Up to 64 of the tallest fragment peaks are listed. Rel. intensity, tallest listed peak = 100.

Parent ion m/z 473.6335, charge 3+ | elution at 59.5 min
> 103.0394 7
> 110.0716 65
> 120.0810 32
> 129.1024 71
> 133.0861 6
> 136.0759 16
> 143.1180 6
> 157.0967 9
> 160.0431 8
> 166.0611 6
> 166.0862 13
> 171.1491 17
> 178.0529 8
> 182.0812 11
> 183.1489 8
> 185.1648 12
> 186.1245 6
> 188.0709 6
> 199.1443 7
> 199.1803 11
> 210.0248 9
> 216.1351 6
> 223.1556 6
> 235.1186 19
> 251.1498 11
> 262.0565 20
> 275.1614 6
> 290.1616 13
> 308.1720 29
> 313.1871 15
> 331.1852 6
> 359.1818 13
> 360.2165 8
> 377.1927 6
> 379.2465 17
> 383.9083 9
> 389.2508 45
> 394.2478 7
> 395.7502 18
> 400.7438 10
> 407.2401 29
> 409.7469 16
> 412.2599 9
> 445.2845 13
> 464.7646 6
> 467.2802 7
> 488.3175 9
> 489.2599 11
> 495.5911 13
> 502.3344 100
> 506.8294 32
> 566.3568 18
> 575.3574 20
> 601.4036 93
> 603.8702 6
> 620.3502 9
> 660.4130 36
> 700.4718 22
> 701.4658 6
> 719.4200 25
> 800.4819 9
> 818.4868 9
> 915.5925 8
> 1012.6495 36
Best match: VGIHPSKVVITRL 0.99
PTMs: none | Mass error: +1.2 ppm | Intensity explained: 69% | Cleavages seen: 9 of 12 | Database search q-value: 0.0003 | Cleavage: one end was not made by the enzyme | Order not fixed by the main ion series: S6-K7, T11-L13
Identified fragments:
- imm. H, 110.0716
- a(2), 129.1024
- b(2), 157.0967
- internal VV-CO, 171.1491
- y(3)-H2O++, 186.1245
- internal VV, 199.1443
- internal SK, 216.1351
- internal IH-CO, 223.1556
- internal HP, 235.1186
- internal IH, 251.1498
- internal GIH, 308.1720
- internal PSK, 313.1871
- b(7)++, 360.2165
- a(4), 379.2465
- y(10)+++, 383.9083
- y(3), 389.2508
- b(8)-H2O++, 400.7438
- b(4), 407.2401
- b(8)++, 409.7469
- y(4), 502.3344
- y(9)++, 506.8294
- y(10)++, 575.3574
- y(5), 601.4036
- y(12)++, 660.4130
- y(6), 700.4718
- b(7), 719.4200
- b(8)-H2O, 800.4819
- b(8), 818.4868
- y(8), 915.5925
- y(9), 1012.6495

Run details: Origin (species): Homo sapiens. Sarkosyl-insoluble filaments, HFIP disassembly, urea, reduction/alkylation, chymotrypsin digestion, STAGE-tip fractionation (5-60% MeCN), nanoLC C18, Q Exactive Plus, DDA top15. Sample details: material: prefrontal cortex, sarkosyl-insoluble filament extract; clinical group: FTLD-TDP type C; extract: sarkosyl-insoluble, chymotrypsin digest; fraction: 3. Enzyme used for proteolysis: chymotrypsin. Acquisition: HCD on Q Exactive Plus.